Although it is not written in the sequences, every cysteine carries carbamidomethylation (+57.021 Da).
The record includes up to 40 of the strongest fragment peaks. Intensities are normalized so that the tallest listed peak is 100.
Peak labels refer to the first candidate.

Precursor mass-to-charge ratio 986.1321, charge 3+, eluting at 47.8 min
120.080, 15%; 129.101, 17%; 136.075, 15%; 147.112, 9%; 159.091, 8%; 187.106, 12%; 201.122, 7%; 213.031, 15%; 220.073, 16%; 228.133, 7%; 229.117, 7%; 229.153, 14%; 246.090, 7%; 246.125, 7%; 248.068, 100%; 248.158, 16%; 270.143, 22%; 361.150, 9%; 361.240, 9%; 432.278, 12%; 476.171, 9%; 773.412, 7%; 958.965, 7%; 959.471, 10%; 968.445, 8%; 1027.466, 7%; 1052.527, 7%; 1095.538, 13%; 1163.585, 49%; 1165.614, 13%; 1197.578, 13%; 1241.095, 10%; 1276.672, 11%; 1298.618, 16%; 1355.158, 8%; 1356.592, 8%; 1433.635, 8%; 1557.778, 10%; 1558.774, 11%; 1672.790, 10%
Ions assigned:
120.08 F immonium
129.10 y1-H2O
136.08 Y immonium
147.11 y1
187.11 internal SV
201.12 internal ID-CO
220.07 a2
229.12 internal ID
248.07 b2
248.16 y2
361.15 b3
361.24 y3
432.28 y4
476.17 b4
958.97 y17++
959.47 y17++ iso1
1095.54 y20++
1163.59 y10
1197.58 y22++
1241.10 y23++
1276.67 y11
1298.62 y24++
1355.16 y25++
1557.78 y14
1558.77 y14 iso1
1672.79 y15
Candidates, best first:
1. SCIDSGFSSVMIDGSHLPYEENVALTK | 0.99
Modifications: only the fixed ones | Monoisotopic mass: 2955.3630 Da | Intensity explained: 75% | Bond coverage: 14 of 26 | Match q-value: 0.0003 | Observed mass: 2955.374 Da | Order not shown by the fragments: S1-C2, G6-F7, S8-V10, M11-I12, G14-H16, P18-V23

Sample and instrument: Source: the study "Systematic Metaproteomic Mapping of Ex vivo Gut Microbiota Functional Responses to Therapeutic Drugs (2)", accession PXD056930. The sample: organism: human gut metagenome; material: feces (ex vivo cultured gut microbiota). Protease used: trypsin. Which instrument and fragmentation? Orbitrap Exploris 480 and HCD.